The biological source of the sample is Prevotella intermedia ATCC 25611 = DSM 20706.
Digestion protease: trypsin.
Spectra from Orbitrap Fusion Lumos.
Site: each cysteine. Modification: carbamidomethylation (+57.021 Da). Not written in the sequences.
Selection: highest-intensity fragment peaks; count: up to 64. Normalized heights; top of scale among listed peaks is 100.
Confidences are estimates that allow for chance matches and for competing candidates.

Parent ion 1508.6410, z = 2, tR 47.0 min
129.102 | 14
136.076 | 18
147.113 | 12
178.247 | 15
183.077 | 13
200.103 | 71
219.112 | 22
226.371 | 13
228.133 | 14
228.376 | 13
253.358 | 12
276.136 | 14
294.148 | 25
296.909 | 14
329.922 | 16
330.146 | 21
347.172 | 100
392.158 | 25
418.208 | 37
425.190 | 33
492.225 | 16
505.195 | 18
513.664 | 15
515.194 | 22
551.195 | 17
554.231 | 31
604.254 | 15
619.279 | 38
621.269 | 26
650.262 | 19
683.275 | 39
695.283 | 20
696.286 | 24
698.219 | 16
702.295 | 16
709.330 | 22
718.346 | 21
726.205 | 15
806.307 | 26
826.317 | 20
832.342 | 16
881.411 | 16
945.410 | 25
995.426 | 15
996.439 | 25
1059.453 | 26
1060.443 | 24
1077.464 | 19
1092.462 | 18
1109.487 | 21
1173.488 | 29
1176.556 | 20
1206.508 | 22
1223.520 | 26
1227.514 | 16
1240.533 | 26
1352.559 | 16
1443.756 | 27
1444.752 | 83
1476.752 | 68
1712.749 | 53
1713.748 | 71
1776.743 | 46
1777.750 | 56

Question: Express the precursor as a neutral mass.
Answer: 3015.267 Da, i.e. (m/z − 1.00728) × 2.

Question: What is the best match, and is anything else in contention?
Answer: AQFAQYGM(ox)NNVPDEYVNNYVEEMM(ox)K - 95%

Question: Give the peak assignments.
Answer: y(1)-H2O 129.10, immonium Y 136.08, y(1) 147.11, b(2)-NH3 183.08, b(2) 200.10, y(2)-H2O 276.14, y(2) 294.15, b(3)-NH3 330.15, b(3) 347.17, internal NNY 392.16, b(4) 418.21, y(3) 425.19, internal PDEY 505.20, y(4) 554.23, y(5)-CH4SO 619.28, y(5) 683.28, b(6) 709.33, y(6)-CH4SO 718.35, y(7)-CH4SO 881.41, y(7) 945.41, y(16)^2 995.43, y(8) 1059.45, y(9)-CH4SO 1109.49, y(9) 1173.49, b(11)-NH3 1223.52, b(11) 1240.53, y(14)-CH4SO 1712.75, y(14)-CH4SO isotope 1713.75, y(14) 1776.74, y(14) isotope 1777.75

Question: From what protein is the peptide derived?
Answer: Trigger factor (tig, A0A2D3NDJ2), residues 387 to 411 (other genes whose proteins hold it: 2).

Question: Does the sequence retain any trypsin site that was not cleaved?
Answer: There are none.

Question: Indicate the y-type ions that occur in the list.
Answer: y1, y2, y3, y4, y5, y7, y8, y9, y14 and y16.